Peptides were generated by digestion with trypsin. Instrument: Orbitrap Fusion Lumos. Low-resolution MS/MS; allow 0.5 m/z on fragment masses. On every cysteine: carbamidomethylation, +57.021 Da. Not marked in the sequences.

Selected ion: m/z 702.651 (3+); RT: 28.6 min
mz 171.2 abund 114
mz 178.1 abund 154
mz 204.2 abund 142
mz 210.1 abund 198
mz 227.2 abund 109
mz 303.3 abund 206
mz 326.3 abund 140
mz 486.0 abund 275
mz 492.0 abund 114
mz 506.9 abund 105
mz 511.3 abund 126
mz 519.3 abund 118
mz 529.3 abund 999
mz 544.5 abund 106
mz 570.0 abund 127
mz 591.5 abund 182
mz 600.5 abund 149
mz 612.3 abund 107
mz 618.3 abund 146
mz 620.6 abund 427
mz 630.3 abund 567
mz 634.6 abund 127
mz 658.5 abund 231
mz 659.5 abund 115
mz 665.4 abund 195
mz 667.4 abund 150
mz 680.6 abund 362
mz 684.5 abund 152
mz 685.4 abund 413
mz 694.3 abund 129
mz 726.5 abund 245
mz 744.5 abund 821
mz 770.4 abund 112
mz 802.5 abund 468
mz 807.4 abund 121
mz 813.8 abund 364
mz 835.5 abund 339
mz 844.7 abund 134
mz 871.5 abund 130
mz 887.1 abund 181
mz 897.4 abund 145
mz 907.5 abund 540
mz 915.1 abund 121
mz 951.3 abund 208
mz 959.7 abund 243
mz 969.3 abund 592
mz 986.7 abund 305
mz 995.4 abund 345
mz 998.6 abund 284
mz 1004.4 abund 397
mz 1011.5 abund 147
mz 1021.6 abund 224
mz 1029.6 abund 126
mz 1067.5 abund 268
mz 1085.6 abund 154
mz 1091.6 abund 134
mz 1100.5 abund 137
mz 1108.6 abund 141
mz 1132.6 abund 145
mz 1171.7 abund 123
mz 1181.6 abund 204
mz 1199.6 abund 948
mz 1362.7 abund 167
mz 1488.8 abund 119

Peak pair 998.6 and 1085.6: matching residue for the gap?
The spacing comes out at 87.0. That corresponds to serine (S), residue mass 87.0.

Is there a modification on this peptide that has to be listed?
Nope.

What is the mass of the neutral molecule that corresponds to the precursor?
From (m/z − 1.00728) × 3 we get 2104.931 Da.

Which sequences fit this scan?
VAYFHGCYSNYNTPEVGK, confident, 99%

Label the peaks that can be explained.
204.2 (y2); 303.3 (y3); 529.3 (y5); 630.3 (y6); 744.5 (y7); 907.5 (y8); 1021.6 (y9); 511.3 (y9++); 1108.6 (y10); 1488.8 (y13); 813.8 (y14++); 887.1 (y15++); 1004.4 (y17++); 171.2 (b2); 618.3 (b5); 835.5 (b7); 998.6 (b8); 1085.6 (b9); 1199.6 (b10); 600.5 (b10++); 1362.7 (b11); 612.3 (y6-H2O); 726.5 (y7-H2O); 1091.6 (y10-NH3); 959.7 (y16-H2O++); 1067.5 (b9-H2O); 591.5 (b10-H2O++); 807.4 (a7)

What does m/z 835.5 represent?
What appears at m/z 835.5 is b7, namely the first 7 residues (VAYFHGC), charge 1+.

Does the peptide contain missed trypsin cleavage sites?
Zero missed sites.

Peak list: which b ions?
b2, b5, b7, b8, b9, b10 and b11.